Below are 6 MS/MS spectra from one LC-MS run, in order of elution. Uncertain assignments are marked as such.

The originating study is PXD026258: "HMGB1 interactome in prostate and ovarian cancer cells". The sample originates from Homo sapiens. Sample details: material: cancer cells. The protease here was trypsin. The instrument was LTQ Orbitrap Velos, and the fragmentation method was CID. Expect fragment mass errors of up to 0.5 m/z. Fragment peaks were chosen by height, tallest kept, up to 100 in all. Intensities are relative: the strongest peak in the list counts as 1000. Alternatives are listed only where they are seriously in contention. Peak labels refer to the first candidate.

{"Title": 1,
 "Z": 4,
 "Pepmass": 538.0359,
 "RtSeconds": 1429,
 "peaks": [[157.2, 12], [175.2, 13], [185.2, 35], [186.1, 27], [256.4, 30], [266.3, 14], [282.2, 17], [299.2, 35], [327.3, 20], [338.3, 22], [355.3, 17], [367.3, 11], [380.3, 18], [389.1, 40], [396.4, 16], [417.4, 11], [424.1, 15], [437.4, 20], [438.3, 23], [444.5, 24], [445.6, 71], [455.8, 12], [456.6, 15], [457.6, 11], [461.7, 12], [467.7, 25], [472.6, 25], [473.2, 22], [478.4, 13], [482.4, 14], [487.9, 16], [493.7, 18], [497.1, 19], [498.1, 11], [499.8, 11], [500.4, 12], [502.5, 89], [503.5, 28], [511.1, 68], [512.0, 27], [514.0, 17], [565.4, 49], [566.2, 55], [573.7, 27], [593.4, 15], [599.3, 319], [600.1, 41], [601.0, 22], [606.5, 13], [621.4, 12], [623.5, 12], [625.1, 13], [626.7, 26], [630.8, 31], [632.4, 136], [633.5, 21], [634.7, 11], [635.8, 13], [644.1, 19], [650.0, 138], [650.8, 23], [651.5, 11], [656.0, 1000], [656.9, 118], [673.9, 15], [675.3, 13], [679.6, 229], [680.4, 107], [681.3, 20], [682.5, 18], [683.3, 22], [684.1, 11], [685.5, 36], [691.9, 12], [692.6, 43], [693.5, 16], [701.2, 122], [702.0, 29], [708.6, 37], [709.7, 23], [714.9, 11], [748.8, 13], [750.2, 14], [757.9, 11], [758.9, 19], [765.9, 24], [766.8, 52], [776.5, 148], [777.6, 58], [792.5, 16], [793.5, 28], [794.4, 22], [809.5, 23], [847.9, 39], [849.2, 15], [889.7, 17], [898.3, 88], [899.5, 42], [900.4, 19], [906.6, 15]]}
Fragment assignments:
185.2  b2
256.4  b3
438.3  b5-H2O
502.5  b10 2+
599.3  y16 3+
630.8  y11 2+
632.4  y17 3+
656.0  y18 3+
679.6  y19 3+
765.9  y14 2+
898.3  y16 2+
Putative IDs:
1) LAAVTYNGVDNNKNKGQ[+0.9840]LTK (confidence 0.40)
2) LAAVTYNGVDNN[+0.9840]KNKGQLTK (confidence 0.20)
3) LAAVTYNGVDN[+0.9840]NKNKGQLTK (confidence 0.20)
4) LAAVTYNGVDNNKN[+0.9840]KGQLTK (confidence 0.10)
The fragments leave the site open.
Organism: Homo sapiens

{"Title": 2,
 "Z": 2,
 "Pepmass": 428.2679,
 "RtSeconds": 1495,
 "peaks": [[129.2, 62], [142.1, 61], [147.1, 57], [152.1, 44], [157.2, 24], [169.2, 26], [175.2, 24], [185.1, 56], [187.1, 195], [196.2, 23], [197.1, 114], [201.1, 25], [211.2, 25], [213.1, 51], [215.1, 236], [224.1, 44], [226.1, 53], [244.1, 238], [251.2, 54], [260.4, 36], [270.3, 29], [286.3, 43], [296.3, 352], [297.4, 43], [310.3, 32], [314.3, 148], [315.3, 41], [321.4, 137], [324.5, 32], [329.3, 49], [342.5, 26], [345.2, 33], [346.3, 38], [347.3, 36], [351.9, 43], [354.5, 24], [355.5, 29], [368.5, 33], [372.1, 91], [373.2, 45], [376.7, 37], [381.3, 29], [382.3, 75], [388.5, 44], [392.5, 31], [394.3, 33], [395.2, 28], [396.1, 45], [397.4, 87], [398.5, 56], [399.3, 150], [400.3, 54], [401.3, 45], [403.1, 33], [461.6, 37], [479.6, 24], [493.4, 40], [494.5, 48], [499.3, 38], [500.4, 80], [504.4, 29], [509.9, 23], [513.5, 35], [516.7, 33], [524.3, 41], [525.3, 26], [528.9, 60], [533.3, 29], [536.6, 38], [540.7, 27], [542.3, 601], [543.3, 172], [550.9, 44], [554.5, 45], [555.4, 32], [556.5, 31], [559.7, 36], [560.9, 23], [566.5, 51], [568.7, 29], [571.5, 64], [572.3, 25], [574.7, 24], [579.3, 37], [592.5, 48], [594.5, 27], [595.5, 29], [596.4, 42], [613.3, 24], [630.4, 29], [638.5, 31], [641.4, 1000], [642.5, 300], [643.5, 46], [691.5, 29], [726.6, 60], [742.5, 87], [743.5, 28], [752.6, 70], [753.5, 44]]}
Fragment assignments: -
Putative IDs: no confident match

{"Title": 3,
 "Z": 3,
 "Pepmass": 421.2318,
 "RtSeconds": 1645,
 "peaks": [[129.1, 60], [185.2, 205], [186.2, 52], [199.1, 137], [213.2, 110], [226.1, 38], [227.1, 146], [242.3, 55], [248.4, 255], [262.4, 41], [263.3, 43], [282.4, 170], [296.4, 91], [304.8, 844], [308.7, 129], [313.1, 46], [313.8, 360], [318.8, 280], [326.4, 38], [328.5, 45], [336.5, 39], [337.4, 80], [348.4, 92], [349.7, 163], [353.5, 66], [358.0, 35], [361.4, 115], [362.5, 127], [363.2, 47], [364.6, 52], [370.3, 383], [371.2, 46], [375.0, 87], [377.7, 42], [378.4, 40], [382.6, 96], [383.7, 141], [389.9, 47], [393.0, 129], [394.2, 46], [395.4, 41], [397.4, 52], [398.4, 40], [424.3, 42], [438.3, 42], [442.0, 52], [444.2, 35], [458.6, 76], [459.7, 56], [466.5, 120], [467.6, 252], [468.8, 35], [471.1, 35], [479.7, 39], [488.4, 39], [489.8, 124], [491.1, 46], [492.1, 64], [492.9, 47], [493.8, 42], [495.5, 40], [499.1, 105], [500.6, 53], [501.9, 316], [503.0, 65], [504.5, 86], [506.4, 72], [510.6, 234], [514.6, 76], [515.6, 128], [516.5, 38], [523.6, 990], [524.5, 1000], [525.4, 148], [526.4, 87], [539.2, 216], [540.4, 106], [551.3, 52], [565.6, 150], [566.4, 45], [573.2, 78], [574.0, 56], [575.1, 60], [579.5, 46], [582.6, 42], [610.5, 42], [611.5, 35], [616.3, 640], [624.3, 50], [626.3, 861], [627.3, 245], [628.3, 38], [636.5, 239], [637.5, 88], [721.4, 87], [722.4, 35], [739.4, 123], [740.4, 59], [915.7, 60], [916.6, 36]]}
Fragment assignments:
242.3  b2
304.8  y6-H2O 2+
313.8  y6 2+
318.8  b6 2+
337.4  y3
362.5  b7 2+
370.3  y7 2+
383.7  y11 3+
424.3  y4
501.9  y10-H2O 2+
523.6  b5
539.2  y5
626.3  y6
627.3  y6 13C
636.5  b6
637.5  b6 13C
739.4  y7
740.4  y7 13C
Putative IDs:
1) LKAPILSDSSCK (confidence 0.90)
Organism: Bos taurus

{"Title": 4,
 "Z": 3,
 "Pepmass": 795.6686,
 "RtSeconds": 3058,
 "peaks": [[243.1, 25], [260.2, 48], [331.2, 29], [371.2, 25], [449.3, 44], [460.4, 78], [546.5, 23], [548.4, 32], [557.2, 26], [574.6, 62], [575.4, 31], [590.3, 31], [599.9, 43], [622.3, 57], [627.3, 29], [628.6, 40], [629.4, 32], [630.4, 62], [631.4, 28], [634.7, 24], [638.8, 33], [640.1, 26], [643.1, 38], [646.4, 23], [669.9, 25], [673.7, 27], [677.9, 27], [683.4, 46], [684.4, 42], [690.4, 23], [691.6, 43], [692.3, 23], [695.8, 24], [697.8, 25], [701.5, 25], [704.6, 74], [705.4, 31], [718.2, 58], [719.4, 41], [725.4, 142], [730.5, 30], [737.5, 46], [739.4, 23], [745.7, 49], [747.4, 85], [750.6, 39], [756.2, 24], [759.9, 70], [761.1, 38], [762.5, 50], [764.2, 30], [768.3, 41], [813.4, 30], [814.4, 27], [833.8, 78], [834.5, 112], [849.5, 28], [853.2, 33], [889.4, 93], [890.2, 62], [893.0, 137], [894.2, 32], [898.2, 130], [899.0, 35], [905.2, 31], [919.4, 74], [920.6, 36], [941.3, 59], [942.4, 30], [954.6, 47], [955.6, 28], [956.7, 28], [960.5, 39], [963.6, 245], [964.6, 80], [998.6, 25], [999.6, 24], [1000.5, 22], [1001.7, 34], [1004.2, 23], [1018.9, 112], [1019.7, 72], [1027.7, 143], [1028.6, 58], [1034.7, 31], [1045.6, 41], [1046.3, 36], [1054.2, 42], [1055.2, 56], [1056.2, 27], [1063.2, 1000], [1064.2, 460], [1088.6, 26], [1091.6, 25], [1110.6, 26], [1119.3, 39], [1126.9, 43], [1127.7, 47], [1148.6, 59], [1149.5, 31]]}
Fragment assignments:
260.2  b2
331.2  b3
449.3  y4
590.3  b5
690.4  y7
718.2  b6
747.4  y8
849.5  b7
889.4  y18-NH3 2+ or y18-H2O 2+
898.2  y18 2+
919.4  y10
920.6  y10 13C
963.6  y19 2+
1018.9  y20-NH3 2+ or y20-H2O 2+
1027.7  y20 2+
1063.2  y21 2+
1148.6  y13
1149.5  y13 13C
Putative IDs:
1) MQAQMQMQMQGGDGDGGALGHHV at M+1 (confidence 0.80)
2) something unlisted (confidence 0.20)

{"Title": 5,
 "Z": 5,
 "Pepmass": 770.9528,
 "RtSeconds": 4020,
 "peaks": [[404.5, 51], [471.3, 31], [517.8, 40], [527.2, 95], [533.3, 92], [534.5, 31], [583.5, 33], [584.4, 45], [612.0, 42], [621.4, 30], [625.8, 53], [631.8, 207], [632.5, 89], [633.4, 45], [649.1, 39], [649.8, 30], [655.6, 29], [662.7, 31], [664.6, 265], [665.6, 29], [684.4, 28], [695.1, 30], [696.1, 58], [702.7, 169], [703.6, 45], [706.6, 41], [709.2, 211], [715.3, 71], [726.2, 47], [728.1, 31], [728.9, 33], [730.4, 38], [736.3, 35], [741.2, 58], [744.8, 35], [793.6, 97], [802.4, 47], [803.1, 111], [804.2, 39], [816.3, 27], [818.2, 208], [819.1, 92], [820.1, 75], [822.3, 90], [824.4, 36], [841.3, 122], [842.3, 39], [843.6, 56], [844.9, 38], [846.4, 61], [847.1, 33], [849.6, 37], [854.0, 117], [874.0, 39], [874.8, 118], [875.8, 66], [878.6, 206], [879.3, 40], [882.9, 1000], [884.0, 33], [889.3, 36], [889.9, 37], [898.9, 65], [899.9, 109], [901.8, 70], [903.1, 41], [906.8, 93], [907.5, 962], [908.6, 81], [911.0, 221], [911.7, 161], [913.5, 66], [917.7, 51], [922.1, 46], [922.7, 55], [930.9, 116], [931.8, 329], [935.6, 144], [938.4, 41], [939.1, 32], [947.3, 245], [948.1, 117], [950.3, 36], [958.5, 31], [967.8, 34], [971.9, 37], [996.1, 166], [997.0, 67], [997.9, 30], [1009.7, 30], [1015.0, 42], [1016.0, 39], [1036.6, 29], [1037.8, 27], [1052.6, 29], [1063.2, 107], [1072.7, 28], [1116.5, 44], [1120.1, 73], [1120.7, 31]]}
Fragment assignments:
471.3  b4
533.3  y4
534.5  y4 13C
664.6  y16 3+
874.8  b14 2+
930.9  b15 2+
947.3  y15 2+ or y16-H3PO4 2+
996.1  y16 2+
Putative IDs:
1) ILDEIEEHNIKIYHLPDAES[+79.9663]DEDEDFKEQTR (confidence 0.75)
2) ILDEIEEHNIKIYHLPDAESDEDEDFKEQT[+79.9663]R (confidence 0.05)
3) something unlisted (confidence 0.20)
The fragments leave the site open.

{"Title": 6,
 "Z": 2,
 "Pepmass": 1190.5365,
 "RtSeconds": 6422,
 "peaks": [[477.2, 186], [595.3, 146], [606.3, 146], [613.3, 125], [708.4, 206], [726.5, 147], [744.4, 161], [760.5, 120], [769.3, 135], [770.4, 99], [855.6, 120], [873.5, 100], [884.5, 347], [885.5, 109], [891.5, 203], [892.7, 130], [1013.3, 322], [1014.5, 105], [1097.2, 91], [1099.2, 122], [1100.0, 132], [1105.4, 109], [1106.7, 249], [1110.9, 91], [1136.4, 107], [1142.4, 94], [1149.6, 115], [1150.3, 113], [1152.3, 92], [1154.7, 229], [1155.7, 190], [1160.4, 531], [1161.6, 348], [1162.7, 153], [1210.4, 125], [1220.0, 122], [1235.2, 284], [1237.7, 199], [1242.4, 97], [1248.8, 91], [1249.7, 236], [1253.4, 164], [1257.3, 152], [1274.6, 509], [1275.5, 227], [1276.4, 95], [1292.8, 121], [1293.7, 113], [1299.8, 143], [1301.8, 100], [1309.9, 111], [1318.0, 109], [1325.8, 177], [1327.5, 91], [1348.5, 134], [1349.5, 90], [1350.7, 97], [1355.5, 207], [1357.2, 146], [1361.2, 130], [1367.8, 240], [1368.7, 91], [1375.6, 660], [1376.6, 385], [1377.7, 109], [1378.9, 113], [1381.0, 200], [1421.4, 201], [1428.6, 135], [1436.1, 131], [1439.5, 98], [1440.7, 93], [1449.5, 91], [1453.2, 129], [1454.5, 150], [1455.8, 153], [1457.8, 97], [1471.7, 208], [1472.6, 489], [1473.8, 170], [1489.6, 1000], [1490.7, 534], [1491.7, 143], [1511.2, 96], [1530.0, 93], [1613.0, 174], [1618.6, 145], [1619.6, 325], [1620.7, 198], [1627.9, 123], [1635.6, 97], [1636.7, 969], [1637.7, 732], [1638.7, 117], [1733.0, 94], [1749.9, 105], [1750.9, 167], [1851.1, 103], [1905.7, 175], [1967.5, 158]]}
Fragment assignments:
477.2  y4
606.3  y5
613.3  b6-H2O
726.5  b7-H2O
744.4  b7
769.3  y6
873.5  b8-H2O
884.5  y7
885.5  y7 13C
891.5  b8
892.7  b8 13C
1013.3  y8
1014.5  y8 13C
1106.7  b10
1160.4  y9
1161.6  y9 13C
1274.6  y10
1275.5  y10 13C
1350.7  b12-NH3
1367.8  b12
1368.7  b12 13C
1375.6  y11
1376.6  y11 13C
1472.6  y12-NH3
1473.8  y12-NH3 13C
1489.6  y12
1490.7  y12 13C
1619.6  y13-NH3
1620.7  y13-NH3 13C
1636.7  y13
1637.7  y13 13C
1749.9  y14
Putative IDs:
1) STLIDTLFNTNFEDYESSHF (confidence 0.99)
Bond coverage: 11 of 19; Organism: Homo sapiens; Residues whose order the peaks leave open: S1-T6, S17-F20